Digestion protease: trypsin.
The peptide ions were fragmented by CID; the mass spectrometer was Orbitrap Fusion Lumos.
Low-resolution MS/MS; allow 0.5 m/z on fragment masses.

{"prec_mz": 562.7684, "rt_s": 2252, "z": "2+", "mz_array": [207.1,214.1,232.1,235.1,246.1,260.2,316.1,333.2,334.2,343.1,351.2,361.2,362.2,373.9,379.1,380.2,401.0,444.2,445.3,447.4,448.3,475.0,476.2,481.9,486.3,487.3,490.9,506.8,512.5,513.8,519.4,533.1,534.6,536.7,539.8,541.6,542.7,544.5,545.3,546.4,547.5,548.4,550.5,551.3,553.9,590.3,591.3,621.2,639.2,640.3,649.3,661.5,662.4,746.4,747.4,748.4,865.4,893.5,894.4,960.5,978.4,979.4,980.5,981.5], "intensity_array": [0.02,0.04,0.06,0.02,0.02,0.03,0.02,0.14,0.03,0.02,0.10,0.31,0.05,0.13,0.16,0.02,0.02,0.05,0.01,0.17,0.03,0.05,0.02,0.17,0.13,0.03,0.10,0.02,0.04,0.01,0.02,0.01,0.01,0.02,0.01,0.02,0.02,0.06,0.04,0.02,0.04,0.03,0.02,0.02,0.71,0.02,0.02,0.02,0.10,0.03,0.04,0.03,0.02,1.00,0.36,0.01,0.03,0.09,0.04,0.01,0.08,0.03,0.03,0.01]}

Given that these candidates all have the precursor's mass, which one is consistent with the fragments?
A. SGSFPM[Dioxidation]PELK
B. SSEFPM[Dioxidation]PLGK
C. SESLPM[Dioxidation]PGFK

Best fit: A
Matched ions (b and y): 16 for A, 4 for B and 5 for C.

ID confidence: 0.90
Matched peaks: 214.1 [b3-H2O], 232.1 [b3], 260.2 [y2], 351.2 [a4], 361.2 [b4-H2O], 373.9 [y6(2+)], 379.1 [b4], 380.2 [b4 isotope], 447.4 [y7(2+)], 481.9 [y8-H2O(2+)], 486.3 [y4], 487.3 [y4 isotope], 490.9 [y8(2+)], 553.9 [parent-H2O(2+)], 639.2 [b6], 640.3 [b6 isotope], 649.3 [y5], 746.4 [y6], 747.4 [y6 isotope], 865.4 [b8], 893.5 [y7], 894.4 [y7 isotope], 978.4 [b9], 979.4 [b9 isotope]